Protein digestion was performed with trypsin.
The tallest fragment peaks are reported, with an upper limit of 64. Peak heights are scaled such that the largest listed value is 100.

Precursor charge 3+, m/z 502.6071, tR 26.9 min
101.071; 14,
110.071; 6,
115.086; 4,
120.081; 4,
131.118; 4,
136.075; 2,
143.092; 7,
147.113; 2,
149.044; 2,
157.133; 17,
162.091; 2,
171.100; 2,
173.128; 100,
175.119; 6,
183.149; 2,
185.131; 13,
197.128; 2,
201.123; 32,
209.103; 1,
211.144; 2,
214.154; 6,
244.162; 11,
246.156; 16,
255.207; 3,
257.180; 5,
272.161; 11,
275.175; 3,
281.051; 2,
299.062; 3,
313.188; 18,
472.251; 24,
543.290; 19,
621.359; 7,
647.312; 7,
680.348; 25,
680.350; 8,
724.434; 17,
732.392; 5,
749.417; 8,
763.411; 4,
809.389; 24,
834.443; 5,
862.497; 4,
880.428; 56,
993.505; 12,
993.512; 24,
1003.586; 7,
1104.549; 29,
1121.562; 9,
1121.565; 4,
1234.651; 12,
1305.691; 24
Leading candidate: SLALQIAEHAPEAR
Est. probability: 99%
Molecular formula: C65H108N20O21; Theoretical neutral mass: 1504.7998 Da; Mass error: -0.2 ppm; Intensity explained: 71%; Bonds covered: 11 of 13; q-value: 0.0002; Residues the ladder does not order: S1-L2, P11-E12
Annotated peaks: Q immonium (101.071), H immonium (110.071), a(2) (173.128), y(1) (175.119), b(2) (201.123), int HA (209.103), a(3) (244.162), y(2) (246.156), b(3) (272.161), int ALQ (313.188), y(4) (472.251), y(5) (543.290), y(6) (680.348), y(7) (809.389), y(8) (880.428), y(9) (993.512), y(10)-NH3 (1104.549), y(10) (1121.565), y(11) (1234.651), y(12) (1305.691)